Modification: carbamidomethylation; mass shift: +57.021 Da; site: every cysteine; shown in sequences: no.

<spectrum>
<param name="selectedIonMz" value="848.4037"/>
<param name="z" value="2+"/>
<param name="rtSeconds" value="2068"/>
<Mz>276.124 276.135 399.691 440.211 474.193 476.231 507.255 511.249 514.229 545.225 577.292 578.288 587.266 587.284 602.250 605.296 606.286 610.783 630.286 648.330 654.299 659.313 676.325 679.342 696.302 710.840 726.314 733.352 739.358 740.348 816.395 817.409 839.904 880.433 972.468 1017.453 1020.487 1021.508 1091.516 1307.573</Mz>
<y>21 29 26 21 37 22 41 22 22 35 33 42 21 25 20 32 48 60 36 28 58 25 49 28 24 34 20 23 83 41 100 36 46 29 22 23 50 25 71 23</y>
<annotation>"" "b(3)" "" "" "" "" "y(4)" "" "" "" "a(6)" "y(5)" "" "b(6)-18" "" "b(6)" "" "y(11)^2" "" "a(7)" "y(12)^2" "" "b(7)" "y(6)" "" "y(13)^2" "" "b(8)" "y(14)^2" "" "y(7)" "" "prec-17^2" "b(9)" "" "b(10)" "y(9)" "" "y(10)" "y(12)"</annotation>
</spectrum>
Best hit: AFGLSEAGFHTACVTK
P(correct): 0.99
Other possibilities: nothing close
Precursor mass error: -9.3 ppm
Specificity: one end was not made by the enzyme
Order not fixed by the main ion series: A1-F2, C13-K16

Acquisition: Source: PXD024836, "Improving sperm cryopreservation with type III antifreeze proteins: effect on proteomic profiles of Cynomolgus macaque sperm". The sample: organism: Macaca fascicularis; material: sperm. Proteins were proteolysed with trypsin. The experiment used timsTOF Pro as its mass spectrometer.